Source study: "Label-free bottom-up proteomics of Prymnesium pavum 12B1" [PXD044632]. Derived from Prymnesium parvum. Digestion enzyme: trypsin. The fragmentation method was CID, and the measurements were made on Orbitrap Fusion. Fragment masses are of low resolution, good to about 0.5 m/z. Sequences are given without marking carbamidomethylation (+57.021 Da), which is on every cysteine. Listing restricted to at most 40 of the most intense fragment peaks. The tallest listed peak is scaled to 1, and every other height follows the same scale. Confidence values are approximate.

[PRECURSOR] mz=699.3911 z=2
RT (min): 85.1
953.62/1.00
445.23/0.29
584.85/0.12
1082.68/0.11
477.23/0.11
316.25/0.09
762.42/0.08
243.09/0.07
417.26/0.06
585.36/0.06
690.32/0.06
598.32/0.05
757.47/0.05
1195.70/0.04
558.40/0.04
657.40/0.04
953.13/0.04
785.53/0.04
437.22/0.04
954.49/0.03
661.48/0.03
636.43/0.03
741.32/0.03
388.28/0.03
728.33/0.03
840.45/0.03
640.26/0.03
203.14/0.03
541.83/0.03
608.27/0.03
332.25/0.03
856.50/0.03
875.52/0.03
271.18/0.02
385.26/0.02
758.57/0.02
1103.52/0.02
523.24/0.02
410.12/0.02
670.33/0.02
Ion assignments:
y4	388.28
y6 +AV	558.40
y7 +V	657.40
y9 +GA	785.53
y10 +A	856.50
y11 +P	953.62
y11 2+	477.23
y12 +E	1082.68
y12 2+	541.83
y13 +L	1195.70
y13 2+	598.32
b2 +AM	203.14
b3 +L	316.25
b4 +E	445.23
b7 +PAG	670.33
b8 +A	741.32
b9 +V	840.45
a4	417.26
a6	585.36
y11 iso1	954.49
First choice: AMLEPAGAVAVAGLK, 0.99
Elemental formula: C62H108N16O18S
Theoretical neutral mass: 1396.7748 Da
Share of listed intensity explained: 73%
Precursor neutral mass: 1396.768 Da
Order not shown by the fragments: A1-M2, A10-V11, A12-K15